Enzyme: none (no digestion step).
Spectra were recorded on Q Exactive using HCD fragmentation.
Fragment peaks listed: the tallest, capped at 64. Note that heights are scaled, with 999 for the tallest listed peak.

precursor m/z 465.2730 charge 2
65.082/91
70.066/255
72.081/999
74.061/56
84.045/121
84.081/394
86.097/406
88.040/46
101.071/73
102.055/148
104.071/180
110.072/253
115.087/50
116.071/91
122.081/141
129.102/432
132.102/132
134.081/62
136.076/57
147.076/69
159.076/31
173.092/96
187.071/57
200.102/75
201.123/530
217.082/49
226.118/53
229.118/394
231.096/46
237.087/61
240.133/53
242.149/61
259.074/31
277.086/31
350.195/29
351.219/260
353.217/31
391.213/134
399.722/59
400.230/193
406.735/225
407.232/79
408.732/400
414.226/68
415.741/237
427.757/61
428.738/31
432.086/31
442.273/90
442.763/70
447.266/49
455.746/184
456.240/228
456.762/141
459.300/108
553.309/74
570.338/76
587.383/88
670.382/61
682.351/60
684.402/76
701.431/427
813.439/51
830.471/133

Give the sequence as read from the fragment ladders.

The neutral mass calculated from the precursor m/z 465.2730 and charge 2+ is 928.531 Da.

y-ion ladder, read starting at the C-terminus, from H2O plus a proton (19.018):
y1 132.102: +113.084 = L/I
y(n) 587.383: +455.281 = unidentified residues
y(n) 701.431: +114.048 = N
y(n) 830.471: +129.040 = E
Remainder from the last y ion to MH+: 99.07 = V

The b series goes from the N-terminus, and its starting value is a proton (1.007):
b2 229.118: +228.111 = a gap, perhaps D + L/I, or E + V, or M + P
b(n) 670.382: +441.264 = unidentified residues
What is left from the last b ion to MH+ less water: 241.15 = a gap, perhaps L/I + Q

From b 670.382, y 587.383 and the neutral mass: 327.22 = unidentified residues
From b 670.382, y 132.102 and the neutral mass: 128.06 = Q

Together the steps give VEN{327.22}QL, with each open stretch written as its mass. Each L may be isoleucine.

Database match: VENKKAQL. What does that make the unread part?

327.22 = KKA (calculated 327.227)
Whole peptide: calculated 928.534 Da, measured 928.531.

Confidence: 0.99
Marked peaks:
132.102,y1
587.383,y5
701.431,y6
351.219,y6^2+
830.471,y7
415.741,y7^2+
229.118,b2
670.382,b6
399.722,b7^2+
242.149,y2-18
684.402,y6-17
813.439,y7-17
406.735,y7-18^2+
407.232,y7-17^2+
391.213,b7-17^2+
201.123,a2
456.762,parent-17^2+
200.102,int. AQ
72.081,imm. V
84.045,imm. E-18
84.081,imm. K-17
86.097,imm. L/I
101.071,imm. Q
102.055,imm. E